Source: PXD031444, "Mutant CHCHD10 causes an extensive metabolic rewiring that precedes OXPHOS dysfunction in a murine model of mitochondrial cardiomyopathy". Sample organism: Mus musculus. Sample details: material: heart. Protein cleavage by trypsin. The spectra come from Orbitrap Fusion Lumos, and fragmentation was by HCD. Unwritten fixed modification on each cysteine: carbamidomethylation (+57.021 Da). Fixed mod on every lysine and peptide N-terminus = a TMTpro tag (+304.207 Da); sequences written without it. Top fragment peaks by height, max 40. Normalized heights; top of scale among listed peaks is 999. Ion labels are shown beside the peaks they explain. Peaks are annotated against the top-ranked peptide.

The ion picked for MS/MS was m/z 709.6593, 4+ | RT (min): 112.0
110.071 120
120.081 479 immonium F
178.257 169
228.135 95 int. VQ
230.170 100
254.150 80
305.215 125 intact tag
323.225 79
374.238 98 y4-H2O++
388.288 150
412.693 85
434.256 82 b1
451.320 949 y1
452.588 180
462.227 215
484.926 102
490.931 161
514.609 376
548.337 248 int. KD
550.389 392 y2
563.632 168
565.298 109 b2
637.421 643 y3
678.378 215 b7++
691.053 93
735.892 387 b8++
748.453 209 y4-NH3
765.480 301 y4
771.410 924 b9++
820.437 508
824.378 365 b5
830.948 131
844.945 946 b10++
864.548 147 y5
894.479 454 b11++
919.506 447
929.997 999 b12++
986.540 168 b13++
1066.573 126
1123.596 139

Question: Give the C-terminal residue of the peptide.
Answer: Lysine, i.e. K.

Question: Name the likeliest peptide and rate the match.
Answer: EMSGDVKDAFVAIVQSVK (firm)

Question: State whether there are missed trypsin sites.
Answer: 1, namely after K7.

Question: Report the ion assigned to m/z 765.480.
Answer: For m/z 765.480, the assignment is y4: the last 4 residues (QSVK), charge 1+.

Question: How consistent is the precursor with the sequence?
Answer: Calculated m/z: 709.6581; error: +1.7 ppm.

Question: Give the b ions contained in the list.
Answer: b1, b2, b5, b7, b8, b9, b10, b11, b12 and b13.